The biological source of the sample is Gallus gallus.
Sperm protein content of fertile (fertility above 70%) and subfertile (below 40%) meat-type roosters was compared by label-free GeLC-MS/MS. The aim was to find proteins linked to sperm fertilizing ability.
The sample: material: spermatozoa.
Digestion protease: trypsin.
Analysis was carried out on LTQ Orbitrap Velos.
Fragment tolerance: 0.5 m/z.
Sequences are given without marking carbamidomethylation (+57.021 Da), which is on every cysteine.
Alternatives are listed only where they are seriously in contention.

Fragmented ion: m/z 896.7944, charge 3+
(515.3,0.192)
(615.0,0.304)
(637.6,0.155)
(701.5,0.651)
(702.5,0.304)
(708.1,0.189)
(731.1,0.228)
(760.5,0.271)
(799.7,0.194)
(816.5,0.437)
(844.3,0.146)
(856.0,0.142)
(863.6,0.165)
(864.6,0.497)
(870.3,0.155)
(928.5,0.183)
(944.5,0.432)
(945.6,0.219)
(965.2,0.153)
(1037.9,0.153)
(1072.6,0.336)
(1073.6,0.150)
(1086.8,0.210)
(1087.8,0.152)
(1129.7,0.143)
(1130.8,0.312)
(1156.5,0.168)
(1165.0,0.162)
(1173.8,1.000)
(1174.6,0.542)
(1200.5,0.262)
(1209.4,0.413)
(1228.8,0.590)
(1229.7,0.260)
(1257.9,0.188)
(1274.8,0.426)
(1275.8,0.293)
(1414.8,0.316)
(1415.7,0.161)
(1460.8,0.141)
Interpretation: TGLASSSRPASNVWTTQQDGEVKLR, probability 0.99
PTMs: none | Theoretical neutral mass: 2687.3627 Da | Error: -0.5 ppm | Backbone bonds with an ion: 14 of 24 | Species: Gallus gallus | Observed mass: 2687.361 Da | Stretches of unproven order: A4-S6, S7-R8, P9-A10, S11-N12, G20-L24
Peaks accounted for:
y10 or y21^2 1173.8
y6 701.5
b13 1228.8
y7 816.5
y8 944.5
y11 1274.8
y22^2 1209.4
y9 1072.6
b14 1414.8
y6 isotope 702.5
b13^2 615.0
y11 isotope 1275.8
b8 760.5
b13 isotope 1229.7
y12^2 731.1
y8 isotope 945.6
y19^2 1086.8
b14^2 708.1
b24^2 1257.9
b10 928.5
y24^3 863.6
b14 isotope 1415.7
y17^2 965.2
y9 isotope 1073.6
y23^3 844.3
b12 1129.7
y12 1460.8